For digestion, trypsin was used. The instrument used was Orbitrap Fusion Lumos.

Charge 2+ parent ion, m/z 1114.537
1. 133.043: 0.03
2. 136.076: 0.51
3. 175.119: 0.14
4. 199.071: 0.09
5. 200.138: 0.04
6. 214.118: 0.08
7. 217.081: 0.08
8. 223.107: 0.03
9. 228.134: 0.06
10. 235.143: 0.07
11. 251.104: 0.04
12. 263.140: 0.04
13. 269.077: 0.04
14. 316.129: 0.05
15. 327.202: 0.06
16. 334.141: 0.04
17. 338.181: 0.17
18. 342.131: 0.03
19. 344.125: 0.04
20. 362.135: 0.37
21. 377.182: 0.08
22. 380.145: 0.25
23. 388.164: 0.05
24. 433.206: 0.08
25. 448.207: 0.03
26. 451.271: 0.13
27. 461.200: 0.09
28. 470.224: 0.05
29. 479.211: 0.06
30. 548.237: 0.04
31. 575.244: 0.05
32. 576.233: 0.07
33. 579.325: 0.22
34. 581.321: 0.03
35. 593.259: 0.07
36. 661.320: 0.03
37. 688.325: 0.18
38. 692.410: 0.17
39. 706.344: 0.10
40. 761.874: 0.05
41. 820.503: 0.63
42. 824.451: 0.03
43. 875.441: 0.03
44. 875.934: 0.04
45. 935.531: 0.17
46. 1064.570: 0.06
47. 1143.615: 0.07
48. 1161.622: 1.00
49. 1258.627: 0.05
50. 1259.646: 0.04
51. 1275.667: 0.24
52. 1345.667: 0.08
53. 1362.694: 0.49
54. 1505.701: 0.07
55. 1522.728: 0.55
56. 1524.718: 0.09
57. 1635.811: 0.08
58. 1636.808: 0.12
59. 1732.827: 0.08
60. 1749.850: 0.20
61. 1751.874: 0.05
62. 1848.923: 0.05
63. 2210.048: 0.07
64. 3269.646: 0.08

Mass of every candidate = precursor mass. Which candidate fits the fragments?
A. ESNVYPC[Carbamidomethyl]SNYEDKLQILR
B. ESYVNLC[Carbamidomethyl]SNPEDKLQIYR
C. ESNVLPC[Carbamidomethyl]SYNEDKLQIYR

B = ESYVNLC[Carbamidomethyl]SNPEDKLQIYR.

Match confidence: firm, 99%
Peak annotations: imm C(cam) 133.043; imm Y 136.076; y1+ 175.119; b2-H2O+ 199.071; int(NL-CO) 200.138; int(VN) 214.118; b2+ 217.081; int(SY-CO) 223.107; int(NL) 228.134; int(YV-CO) 235.143; int(SY) 251.104; int(YV) 263.140; int(VNL) 327.202; y2+ 338.181; int(PED) 342.131; b3-H2O+ 362.135; int(YVN) 377.182; b3+ 380.145; int(NLC[Carbamidomethyl]) 388.164; y3+ 451.271; b4-H2O+ 461.200; int(PEDK) 470.224; b4+ 479.211; b5-H2O+ 575.244; b5-NH3+ 576.233; y4+ 579.325; y9++ 581.321; b5+ 593.259; b6-H2O+ 688.325; y5+ 692.410; b6+ 706.344; y12++ 761.874; y6+ 820.503; y14++ 875.441; y7+ 935.531; y8+ 1064.570; y9-H2O+ 1143.615; y9+ 1161.622; y10-NH3+ 1258.627; y10+ 1275.667; y11-NH3+ 1345.667; y11+ 1362.694; y12-NH3+ 1505.701; y12+ 1522.728; y13+ 1635.811; y13+ iso1 1636.808; y14-NH3+ 1732.827; y14+ 1749.850; y15+ 1848.923